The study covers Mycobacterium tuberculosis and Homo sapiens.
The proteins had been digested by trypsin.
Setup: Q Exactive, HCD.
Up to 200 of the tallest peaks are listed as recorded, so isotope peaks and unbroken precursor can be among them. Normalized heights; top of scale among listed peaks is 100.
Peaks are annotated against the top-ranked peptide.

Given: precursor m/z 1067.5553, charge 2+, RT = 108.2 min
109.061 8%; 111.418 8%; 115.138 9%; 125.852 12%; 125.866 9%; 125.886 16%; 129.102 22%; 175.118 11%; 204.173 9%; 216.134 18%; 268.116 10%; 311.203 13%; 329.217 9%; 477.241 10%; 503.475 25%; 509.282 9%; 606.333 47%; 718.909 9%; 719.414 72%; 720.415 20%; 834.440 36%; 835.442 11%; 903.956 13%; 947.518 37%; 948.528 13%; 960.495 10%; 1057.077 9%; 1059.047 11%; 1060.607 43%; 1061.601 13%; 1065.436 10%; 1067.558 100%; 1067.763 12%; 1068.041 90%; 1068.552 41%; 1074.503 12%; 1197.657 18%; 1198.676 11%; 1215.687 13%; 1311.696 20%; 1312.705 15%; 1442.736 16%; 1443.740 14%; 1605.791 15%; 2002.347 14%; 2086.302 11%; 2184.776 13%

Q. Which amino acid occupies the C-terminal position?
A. Arginine, R.

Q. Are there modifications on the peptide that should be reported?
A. The answer is no.

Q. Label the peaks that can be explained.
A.
175.118,y1
606.333,y6
719.414,y7
834.440,y8
947.518,y9
1060.607,y10
1197.657,y11
1311.696,y12
1442.736,y13
1605.791,y14
216.134,b2
329.217,b3
1074.503,b9
311.203,b3-H2O
1059.047,prec-NH3²⁺
720.415,y7+i
835.442,y8+i
948.528,y9+i
1061.601,y10+i
1312.705,y12+i
1443.740,y13+i

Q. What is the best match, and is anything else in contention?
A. {"SKIAEYMNHLIDIGVAGFR": 0.99}

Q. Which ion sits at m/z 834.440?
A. The ion y8 gives the peak at m/z 834.440; it corresponds to the last 8 residues (DIGVAGFR), charge 1+.

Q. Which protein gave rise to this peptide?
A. Pancreatic alpha-amylase (AMY2A, P04746, Homo sapiens), residues 192 to 210; the same sequence is also encoded elsewhere (other genes: 2).

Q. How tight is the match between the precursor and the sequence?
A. Error -3.8 ppm vs. calculated m/z 1067.5593.